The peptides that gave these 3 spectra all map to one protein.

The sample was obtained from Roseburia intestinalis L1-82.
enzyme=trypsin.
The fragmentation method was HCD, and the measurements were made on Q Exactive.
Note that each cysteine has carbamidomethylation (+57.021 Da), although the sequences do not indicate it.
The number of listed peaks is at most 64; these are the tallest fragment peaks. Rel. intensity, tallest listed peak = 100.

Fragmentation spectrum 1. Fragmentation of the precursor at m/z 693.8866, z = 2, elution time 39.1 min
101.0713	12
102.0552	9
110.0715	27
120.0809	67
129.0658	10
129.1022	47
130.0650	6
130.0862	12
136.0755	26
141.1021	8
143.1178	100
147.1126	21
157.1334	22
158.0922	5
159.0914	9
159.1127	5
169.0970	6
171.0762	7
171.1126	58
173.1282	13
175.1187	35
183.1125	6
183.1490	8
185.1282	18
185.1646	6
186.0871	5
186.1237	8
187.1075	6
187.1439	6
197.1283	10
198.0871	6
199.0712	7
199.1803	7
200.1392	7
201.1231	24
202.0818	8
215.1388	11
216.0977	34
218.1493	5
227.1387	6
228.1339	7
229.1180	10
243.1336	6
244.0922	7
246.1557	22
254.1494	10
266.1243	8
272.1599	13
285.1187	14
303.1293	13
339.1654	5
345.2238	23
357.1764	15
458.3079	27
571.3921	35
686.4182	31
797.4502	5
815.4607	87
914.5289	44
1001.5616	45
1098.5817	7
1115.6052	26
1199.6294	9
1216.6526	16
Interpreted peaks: 175.1187: y1 +R, 246.1557: y2 +A, 345.2238: y3 +V, 458.3079: y4 +I, 571.3921: y5 +I, 686.4182: y6 +D, 815.4607: y7 +E, 914.5289: y8 +V, 1001.5616: y9 +S, 1115.6052: y10 +N, 1216.6526: y11 +T, 171.1126: b2 +GI, 272.1599: b3 +T, 158.0922: y1-NH3, 797.4502: y7-H2O, 1098.5817: y10-NH3, 1199.6294: y11-NH3, 254.1494: b3-H2O, 143.1178: a2, 159.1127: int(SV-CO), 169.0970: int(SV-H2O), 187.1075: int(SV), 187.1439: int(IT-CO), 197.1283: int(IT-H2O), 198.0871: int(TN-H2O), 201.1231: int(VE-CO), 202.0818: int(NS), 215.1388: int(IT), 216.0977: int(TN), 229.1180: int(VE), 285.1187: int(TNS-H2O), 303.1293: int(TNS), 102.0552: Imm-E
Best candidate: GITNSVEDIIVAR
Confidence in the match: confident
Alternatives: none close

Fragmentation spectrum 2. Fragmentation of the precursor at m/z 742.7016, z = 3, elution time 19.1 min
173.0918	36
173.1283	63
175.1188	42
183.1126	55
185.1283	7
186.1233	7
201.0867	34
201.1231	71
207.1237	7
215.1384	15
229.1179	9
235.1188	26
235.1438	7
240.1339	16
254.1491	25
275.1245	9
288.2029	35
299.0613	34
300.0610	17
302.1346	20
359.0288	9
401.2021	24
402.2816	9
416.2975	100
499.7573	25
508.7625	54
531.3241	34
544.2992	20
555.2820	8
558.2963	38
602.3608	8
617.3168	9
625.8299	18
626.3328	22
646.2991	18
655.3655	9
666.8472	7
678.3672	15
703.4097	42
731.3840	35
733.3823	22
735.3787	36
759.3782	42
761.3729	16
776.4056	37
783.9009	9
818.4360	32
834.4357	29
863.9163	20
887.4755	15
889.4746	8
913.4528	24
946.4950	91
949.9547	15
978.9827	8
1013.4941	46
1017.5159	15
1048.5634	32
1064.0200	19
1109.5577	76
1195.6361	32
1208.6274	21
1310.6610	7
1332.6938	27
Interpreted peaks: 416.2975: y3 +IRK, 531.3241: y4 +D, 733.3823: y6 +SD, 834.4357: y7 +T, 1048.5634: y9 +TL, 1195.6361: y10 +F, 1332.6938: y11 +H, 666.8472: y11^2+, 735.3787: y12^2+ +H, 783.9009: y13^2+ +P, 863.9163: y14^2+ +C, 913.4528: y15^2+ +V, 1013.4941: y17^2+ +AE, 1064.0200: y18^2+ +T, 201.1231: b2 +VT, 401.2021: b4 +AE, 183.1126: b2-H2O, 254.1491: b3-H2O, 173.1283: a2, 302.1346: int(TAE)
Best candidate: VTAEVCPHHFTLTSDDIRK
Confidence in the match: confident
Alternatives: none close

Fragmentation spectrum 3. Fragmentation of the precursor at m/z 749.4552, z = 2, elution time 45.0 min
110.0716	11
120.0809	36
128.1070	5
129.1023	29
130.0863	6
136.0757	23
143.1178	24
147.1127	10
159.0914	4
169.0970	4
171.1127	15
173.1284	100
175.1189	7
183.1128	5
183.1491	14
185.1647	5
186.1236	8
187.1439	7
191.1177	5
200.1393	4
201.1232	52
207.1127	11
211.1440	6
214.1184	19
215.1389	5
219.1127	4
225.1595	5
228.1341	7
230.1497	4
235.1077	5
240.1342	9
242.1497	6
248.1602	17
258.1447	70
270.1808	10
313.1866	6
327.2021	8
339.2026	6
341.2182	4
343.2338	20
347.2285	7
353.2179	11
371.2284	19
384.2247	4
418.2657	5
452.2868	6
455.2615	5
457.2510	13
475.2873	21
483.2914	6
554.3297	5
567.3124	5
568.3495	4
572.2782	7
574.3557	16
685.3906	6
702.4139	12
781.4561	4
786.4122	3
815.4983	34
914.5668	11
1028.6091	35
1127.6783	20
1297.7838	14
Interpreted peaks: 147.1127: y1 +K, 248.1602: y2 +T, 347.2285: y3 +V, 418.2657: y4 +A, 475.2873: y5 +G, 574.3557: y6 +V, 702.4139: y7 +Q, 815.4983: y8 +L, 914.5668: y9 +V, 1028.6091: y10 +N, 1127.6783: y11 +V, 1297.7838: y13 +GL, 201.1232: b2 +TV, 258.1447: b3 +G, 371.2284: b4 +L, 129.1023: y1-H2O, 130.0863: y1-NH3, 685.3906: y7-NH3, 183.1128: b2-H2O, 240.1342: b3-H2O, 353.2179: b4-H2O, 452.2868: b5-H2O, 567.3124: b6-NH3, 173.1284: a2, 230.1497: a3, 343.2338: a4, 143.1178: int(GL-CO), 171.1127: int(GL), 186.1236: int(VN-CO), 200.1393: int(QV-CO), 214.1184: int(VN), 228.1341: int(QV), 242.1497: int(LQ), 270.1808: int(VGL), 313.1866: int(VNV), 327.2021: int(LVN), 341.2182: int(VLQ), 384.2247: int(GLVN), 455.2615: int(NVLQ)
Best candidate: TVGLVNVLQVGAVTK
Confidence in the match: confident
Alternatives: none close

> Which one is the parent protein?
Dihydroorotase (pyrC, C7G707).

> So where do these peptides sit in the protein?
TVGLVNVLQVGAVTK (114-128), GITNSVEDIIVAR (204-216), VTAEVCPHHFTLTSDDIRK (252-270).

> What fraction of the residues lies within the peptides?
Coverage = 47/441 residues = 11%.